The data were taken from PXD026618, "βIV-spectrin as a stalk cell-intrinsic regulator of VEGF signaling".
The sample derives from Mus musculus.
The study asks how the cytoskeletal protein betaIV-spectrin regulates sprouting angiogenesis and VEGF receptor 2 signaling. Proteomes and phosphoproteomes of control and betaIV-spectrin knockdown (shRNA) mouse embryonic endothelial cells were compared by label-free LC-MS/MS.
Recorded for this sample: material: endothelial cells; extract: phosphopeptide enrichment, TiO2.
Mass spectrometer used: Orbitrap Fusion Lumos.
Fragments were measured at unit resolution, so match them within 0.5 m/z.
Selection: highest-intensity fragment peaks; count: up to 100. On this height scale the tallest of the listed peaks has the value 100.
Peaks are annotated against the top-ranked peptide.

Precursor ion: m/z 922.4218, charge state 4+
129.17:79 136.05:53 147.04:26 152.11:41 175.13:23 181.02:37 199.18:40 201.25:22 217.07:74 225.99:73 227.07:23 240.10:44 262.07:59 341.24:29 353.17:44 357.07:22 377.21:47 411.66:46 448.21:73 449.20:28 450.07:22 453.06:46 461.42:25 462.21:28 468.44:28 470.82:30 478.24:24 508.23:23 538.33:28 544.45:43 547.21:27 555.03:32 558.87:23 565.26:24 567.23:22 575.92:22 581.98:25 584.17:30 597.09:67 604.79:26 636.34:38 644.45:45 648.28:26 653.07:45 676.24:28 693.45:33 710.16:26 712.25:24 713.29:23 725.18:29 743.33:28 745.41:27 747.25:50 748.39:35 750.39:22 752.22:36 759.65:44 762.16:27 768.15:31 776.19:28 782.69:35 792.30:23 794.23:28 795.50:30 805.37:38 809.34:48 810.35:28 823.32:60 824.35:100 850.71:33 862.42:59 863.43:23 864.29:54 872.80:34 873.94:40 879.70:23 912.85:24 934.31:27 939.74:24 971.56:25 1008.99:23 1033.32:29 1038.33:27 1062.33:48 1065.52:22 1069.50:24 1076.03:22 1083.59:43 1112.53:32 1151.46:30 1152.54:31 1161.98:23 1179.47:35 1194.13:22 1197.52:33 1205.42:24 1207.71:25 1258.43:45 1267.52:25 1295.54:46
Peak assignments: 147.04 is y1; 217.07 is a2; 262.07 is y2; 377.21 is y3; 448.21 is y4; 449.20 is y4 isotope; 547.21 is y5; 584.17 is b10++; 597.09 is b5; 604.79 is y16+++; 648.28 is b11++; 676.24 is y6; 712.25 is b12++; 747.25 is y7; 792.30 is b7-NH3 or y21-H2O+++; 809.34 is b7; 810.35 is b7 isotope; 862.42 is y8; 863.43 is y8 isotope; 1062.33 is y10; 1258.43 is y12; 1267.52 is a11; 1295.54 is b11
Candidate: DEPVRPDQETQQPQVQEKES(ph)PVTVDAEVADDK
Estimated confidence: 95%
Next best: -
Modifications: phosphorylation on S20
Monoisotopic mass: 3685.6632 Da
Matched intensity: 27%
Cleavages seen: 16 of 31
Protein's organism: Mus musculus